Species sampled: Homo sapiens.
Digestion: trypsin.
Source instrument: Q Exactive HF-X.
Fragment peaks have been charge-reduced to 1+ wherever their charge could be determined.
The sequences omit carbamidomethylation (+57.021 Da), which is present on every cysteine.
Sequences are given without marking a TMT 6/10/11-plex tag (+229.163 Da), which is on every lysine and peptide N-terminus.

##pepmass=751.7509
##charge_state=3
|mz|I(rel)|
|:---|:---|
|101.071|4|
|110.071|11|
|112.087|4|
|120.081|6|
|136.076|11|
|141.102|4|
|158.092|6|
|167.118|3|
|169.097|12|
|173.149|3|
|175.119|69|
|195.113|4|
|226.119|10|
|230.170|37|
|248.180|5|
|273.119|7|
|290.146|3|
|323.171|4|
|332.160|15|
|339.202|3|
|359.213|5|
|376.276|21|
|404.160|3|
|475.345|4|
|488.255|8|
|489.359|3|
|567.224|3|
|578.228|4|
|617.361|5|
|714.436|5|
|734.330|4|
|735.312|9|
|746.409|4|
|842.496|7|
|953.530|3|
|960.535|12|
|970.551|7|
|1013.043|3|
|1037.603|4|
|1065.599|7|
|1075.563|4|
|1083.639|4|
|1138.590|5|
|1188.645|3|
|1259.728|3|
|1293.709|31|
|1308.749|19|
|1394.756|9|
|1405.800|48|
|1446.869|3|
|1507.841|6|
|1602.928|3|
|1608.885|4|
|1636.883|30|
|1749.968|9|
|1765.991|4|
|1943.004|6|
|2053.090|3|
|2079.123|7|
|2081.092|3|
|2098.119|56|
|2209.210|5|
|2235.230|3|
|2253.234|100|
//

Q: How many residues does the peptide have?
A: 15 amino acid residues.

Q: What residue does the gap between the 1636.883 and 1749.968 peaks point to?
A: The step is 113.085; leucine or isoleucine (L/I) has residue mass 113.084 and matches it.

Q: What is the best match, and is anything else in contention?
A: EEYGKIDTIEIITDR
Probability: 99%

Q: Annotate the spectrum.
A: 2253.234 is p; 175.119 is y1; 230.170 is tag ion; 1293.709 is b7; 1636.883 is b10; 960.535 is y8; 136.076 is Y immonium; 1394.756 is b8; 1749.968 is b11; 488.255 is b2; 1065.599 is b5; 2079.123 is b14; 273.119 is y2-17; 158.092 is y1-17; 1507.841 is b9; 617.361 is y5; 359.213 is b1; 112.087 is R-17 immonium; 746.409 is y6; 1608.885 is a10; 1037.603 is a5; 1765.991 is y13; 1075.563 is y9; 290.146 is y2; 1188.645 is y10; 1602.928 is y12

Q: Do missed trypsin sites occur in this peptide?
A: 1 found, after K5.

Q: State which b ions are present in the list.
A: b1, b2, b5, b7, b8, b9, b10, b11 and b14.

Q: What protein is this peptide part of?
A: Heterogeneous nuclear ribonucleoproteins A2/B1 (HNRNPA2B1, P22626), residues 133 to 147.